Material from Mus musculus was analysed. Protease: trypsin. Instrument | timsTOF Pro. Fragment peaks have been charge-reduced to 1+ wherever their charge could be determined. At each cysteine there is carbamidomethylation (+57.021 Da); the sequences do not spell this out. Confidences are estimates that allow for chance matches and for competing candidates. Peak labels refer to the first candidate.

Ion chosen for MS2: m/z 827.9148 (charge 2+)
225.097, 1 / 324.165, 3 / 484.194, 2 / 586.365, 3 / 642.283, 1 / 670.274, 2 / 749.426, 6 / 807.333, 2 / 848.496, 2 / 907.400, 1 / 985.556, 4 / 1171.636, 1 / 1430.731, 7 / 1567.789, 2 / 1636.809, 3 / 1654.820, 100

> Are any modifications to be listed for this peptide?
No reportable modification.

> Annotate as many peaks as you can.
| m/z | ion |
|---|---|
| 586.365 | y5 |
| 749.426 | y6 |
| 848.496 | y7 |
| 985.556 | y8 |
| 1171.636 | y9 |
| 1430.731 | y11 |
| 1567.789 | y12 |
| 225.097 | b2 |
| 324.165 | b3 |
| 484.194 | b4 |
| 670.274 | b5 |
| 807.333 | b6 |
| 642.283 | a5 |
| 1654.820 | precursor |

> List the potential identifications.
SHVCWHVYGLLQR
Certainty: very strong

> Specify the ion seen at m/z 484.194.
Identity of m/z 484.194: b4 - the first 4 residues (SHVC), charge 1+.

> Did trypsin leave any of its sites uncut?
None present.

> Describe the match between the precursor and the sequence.
Calculation gives m/z 827.9172, hence an error of -2.9 ppm.